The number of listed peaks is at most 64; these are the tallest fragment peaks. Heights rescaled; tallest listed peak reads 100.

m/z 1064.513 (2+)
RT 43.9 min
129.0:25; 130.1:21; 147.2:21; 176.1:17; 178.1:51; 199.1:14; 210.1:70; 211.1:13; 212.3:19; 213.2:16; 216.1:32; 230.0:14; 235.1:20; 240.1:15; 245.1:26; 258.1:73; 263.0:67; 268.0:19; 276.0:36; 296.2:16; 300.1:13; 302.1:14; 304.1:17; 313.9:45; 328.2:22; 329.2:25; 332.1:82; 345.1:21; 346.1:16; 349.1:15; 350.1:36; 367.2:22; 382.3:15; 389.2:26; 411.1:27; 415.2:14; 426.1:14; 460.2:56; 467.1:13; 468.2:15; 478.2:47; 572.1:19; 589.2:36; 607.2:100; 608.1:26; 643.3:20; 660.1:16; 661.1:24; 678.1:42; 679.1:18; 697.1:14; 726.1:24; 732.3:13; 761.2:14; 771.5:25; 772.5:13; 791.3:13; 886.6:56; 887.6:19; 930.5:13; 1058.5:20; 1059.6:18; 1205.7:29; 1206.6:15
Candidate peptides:
* (fo)-FSSQEAASSFGDDRLLIEK, 90%
Modified residues: formylation on the N-terminus
Calculated monoisotopic mass: 2127.0120 Da
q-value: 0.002
Organism: Rattus norvegicus
Precursor neutral mass: 2127.011 Da
Order not fixed by the main ion series: A7-S9, G11-D12, R14-L16
Explained peaks:
m/z 129.0: y_1-18
m/z 147.2: y_1
m/z 176.1: b_1
m/z 235.1: a_2
m/z 245.1: b_2-18
m/z 263.0: b_2
m/z 276.0: y_2
m/z 332.1: b_3-18
m/z 350.1: b_3
m/z 389.2: y_3
m/z 460.2: b_4-18
m/z 478.2: b_4
m/z 589.2: b_5-18
m/z 607.2: b_5
m/z 608.1: b_5+i
m/z 678.1: b_6
m/z 679.1: b_6+i
m/z 726.1: y_13(2+)
m/z 732.3: b_7-17
m/z 771.5: y_6
m/z 772.5: y_6+i
m/z 886.6: y_7
m/z 887.6: y_7+i
m/z 1058.5: y_9
m/z 1205.7: y_10
m/z 1206.6: y_10+i

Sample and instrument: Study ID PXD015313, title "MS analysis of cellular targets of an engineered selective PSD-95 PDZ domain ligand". Sample organism: Rattus norvegicus. Experimental condition: strain: Sprague-Dawley; material: brain lysate pull-down; extract: streptavidin pull-down, in-gel tryptic digest. Proteolytic enzyme: trypsin. The peptide ions were fragmented by HCD; the mass spectrometer was Orbitrap Fusion Lumos. Low-resolution MS/MS; allow 0.5 m/z on fragment masses.